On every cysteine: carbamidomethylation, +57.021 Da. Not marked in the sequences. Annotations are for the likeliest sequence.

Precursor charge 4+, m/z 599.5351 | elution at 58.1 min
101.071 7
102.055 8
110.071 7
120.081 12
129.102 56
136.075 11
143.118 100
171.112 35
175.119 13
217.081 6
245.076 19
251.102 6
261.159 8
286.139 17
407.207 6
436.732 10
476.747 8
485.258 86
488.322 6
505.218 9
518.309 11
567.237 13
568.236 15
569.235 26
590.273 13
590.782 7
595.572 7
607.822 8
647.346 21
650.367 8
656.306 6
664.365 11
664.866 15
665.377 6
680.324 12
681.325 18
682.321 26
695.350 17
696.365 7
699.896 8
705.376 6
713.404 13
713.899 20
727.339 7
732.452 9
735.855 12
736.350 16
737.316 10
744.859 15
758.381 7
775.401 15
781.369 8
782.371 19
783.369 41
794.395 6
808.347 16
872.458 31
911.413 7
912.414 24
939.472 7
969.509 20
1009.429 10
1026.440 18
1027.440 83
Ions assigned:
- y6, 656.306
- y7 +A, 727.339
- y13^2+, 744.859
- y14^2+ +V, 794.395
- b7, 737.316
- b8 +A, 808.347
- y1-H2O, 129.102
- y13-H2O^2+, 735.855
- y13-NH3^2+, 736.350
- Imm-Q, 101.071
- Imm-H, 110.071
- Imm-Y, 136.075
Rank 1: SKDYAGDAVQNIKDYAN(+0.98)DAAHK, 50%
Precursor neutral mass: 2394.111 Da

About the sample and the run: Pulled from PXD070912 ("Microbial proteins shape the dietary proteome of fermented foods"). Experimental condition: material: tempeh; extract: SDS lysate, S-Trap tryptic peptides. Enzyme used for proteolysis: trypsin. Setup: Orbitrap Exploris 480, HCD.